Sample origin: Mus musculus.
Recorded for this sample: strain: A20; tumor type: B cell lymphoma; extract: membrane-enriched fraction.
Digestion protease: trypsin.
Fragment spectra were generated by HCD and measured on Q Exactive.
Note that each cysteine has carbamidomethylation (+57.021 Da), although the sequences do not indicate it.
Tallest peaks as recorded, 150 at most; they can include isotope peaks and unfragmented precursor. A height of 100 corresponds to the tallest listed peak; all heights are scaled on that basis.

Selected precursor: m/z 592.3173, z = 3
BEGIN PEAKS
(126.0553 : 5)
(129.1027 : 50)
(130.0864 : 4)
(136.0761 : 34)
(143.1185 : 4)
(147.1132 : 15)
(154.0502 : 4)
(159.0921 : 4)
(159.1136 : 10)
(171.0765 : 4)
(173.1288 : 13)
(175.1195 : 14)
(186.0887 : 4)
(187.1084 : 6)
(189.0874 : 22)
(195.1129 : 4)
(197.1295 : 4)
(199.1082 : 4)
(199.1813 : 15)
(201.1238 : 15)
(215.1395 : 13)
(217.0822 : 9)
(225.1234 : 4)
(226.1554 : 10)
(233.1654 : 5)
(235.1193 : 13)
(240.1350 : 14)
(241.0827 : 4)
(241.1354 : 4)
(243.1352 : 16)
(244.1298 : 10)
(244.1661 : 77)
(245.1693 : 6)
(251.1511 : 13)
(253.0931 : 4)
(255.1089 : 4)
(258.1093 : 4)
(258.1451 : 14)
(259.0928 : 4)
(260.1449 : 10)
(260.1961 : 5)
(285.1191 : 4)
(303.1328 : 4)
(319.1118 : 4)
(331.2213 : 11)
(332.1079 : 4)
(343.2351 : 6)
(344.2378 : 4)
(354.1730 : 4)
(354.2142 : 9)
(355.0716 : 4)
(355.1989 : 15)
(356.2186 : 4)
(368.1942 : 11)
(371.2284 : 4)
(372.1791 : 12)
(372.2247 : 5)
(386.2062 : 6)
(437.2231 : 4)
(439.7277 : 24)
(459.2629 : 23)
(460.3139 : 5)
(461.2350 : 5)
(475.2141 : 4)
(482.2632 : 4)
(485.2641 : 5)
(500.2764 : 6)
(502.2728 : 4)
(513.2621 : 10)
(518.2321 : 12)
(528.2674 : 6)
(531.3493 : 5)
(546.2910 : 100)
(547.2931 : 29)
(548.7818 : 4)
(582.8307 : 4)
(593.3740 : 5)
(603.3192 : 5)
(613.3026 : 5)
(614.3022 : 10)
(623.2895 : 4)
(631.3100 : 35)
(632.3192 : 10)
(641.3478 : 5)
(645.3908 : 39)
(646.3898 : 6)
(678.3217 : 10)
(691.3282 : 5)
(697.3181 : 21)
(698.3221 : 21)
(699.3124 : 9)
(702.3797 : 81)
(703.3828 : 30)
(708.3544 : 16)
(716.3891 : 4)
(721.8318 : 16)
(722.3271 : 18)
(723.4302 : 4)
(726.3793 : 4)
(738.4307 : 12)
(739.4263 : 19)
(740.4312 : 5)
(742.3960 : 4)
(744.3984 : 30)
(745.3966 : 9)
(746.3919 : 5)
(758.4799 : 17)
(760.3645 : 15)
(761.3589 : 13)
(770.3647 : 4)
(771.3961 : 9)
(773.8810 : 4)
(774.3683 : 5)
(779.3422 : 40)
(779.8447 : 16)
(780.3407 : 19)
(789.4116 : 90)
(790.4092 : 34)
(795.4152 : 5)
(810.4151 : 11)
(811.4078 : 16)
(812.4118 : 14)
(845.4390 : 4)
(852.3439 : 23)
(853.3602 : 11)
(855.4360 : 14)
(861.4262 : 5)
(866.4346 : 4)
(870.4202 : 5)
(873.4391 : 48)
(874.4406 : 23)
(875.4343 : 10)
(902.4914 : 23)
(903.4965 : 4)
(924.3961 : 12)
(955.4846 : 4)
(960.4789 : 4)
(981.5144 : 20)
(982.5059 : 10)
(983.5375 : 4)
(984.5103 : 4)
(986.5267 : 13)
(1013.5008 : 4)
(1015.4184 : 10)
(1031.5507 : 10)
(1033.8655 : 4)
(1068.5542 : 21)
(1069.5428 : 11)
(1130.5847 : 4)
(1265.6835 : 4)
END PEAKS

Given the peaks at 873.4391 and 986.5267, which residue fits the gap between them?
gap=113.0876; residue=leucine or isoleucine (L/I); residue mass=113.0841

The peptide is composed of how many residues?
Peptide length = 16 residues.

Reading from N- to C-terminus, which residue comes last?
Lysine, K.

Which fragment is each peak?
147.1132 y1; 244.1661 y2; 372.2247 y3; 459.2629 y4; 546.2910 y5; 702.3797 y7; 789.4116 y8; 902.4914 y9; 1031.5507 y10; 260.1449 b2; 518.2321 b4; 631.3100 b5; 744.3984 b6; 873.4391 b7; 437.2231 b7++; 986.5267 b8; 1130.5847 b10; 129.1027 y1-H2O; 130.0864 y1-NH3; 226.1554 y2-H2O; 354.2142 y3-H2O; 355.1989 y3-NH3; 771.3961 y8-H2O; 386.2062 y8-H2O++; 186.0887 b3-H2O++; 613.3026 b5-H2O; 726.3793 b6-H2O; 855.4360 b7-H2O; 603.3192 a5; 159.1136 int(VS-CO); 173.1288 int(LS-CO); 187.1084 int(VS); 201.1238 int(LS); 215.1395 int(EI-CO); 225.1234 int(EI-H2O); 240.1350 int(KE-H2O); 241.0827 int(EE-H2O); 243.1352 int(EI); 244.1298 int(SGV); 258.1451 int(KE); 259.0928 int(EE); 285.1191 int(SSQ-H2O); 303.1328 int(SSQ); 356.2186 int(EII); 372.1791 int(EEI); 485.2641 int(EEII); 500.2764 int(KEEI); 245.1693 y2 M+1; 547.2931 y5 M+1; 632.3192 b5 M+1; 703.3828 y7 M+1; 745.3966 b6 M+1; 790.4092 y8 M+1; 874.4406 b7 M+1; 903.4965 y9 M+1

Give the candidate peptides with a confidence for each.
MKEEIIELSGVSSQPK
Posterior probability: 0.99

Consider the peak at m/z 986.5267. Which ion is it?
The ion b8 accounts for m/z 986.5267: the first 8 residues (MKEEIIEL), charge 1+.

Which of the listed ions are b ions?
b2, b4, b5, b6, b7, b8 and b10.